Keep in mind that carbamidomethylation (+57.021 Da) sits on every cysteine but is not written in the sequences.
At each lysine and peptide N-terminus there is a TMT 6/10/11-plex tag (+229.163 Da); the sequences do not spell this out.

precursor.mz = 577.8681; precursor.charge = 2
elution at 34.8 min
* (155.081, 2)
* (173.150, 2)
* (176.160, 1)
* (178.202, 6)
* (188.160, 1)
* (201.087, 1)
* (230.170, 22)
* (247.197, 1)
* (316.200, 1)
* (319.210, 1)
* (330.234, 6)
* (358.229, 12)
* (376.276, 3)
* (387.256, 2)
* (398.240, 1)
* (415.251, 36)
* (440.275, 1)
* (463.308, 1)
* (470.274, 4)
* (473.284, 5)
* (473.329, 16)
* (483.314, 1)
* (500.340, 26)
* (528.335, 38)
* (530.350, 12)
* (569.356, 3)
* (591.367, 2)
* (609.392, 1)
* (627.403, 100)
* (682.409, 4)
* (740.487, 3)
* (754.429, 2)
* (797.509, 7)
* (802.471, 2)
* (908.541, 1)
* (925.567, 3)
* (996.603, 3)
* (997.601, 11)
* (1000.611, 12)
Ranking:
1) QGIPGPK [0.80]
2) QGLPGPK [0.20]
I/L variants: identical fragment masses.
Neutral mass: 1153.722 Da
Annotation (best match):
* (155.081, 2) int. PG
* (173.150, 2) none
* (176.160, 1) none
* (178.202, 6) none
* (188.160, 1) none
* (201.087, 1) none
* (230.170, 22) whole tag
* (247.197, 1) none
* (316.200, 1) none
* (319.210, 1) none
* (330.234, 6) a1
* (358.229, 12) b1
* (376.276, 3) y1
* (387.256, 2) a2
* (398.240, 1) none
* (415.251, 36) b2
* (440.275, 1) none
* (463.308, 1) none
* (470.274, 4) none
* (473.284, 5) none
* (473.329, 16) y2
* (483.314, 1) none
* (500.340, 26) a3
* (528.335, 38) b3
* (530.350, 12) y3
* (569.356, 3) prec-NH3++
* (591.367, 2) none
* (609.392, 1) y4-H2O
* (627.403, 100) y4
* (682.409, 4) b5
* (740.487, 3) y5
* (754.429, 2) none
* (797.509, 7) y6
* (802.471, 2) none
* (908.541, 1) none
* (925.567, 3) none
* (996.603, 3) none
* (997.601, 11) none
* (1000.611, 12) none

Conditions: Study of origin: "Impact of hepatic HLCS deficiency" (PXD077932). In terms of species, the sample is from Mus musculus. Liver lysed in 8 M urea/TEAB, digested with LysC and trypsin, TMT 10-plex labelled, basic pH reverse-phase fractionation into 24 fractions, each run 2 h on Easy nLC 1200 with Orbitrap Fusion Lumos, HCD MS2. Sample conditions: run type: fraction series; material: liver; genotype: Hlcs floxed; time: 24 h fasted; tmt mix: eGFP-injected control and iCre-injected Hlcs liver knockout; fraction: 5. Protease used: trypsin. Instrument and fragmentation method: Orbitrap Fusion Lumos, HCD.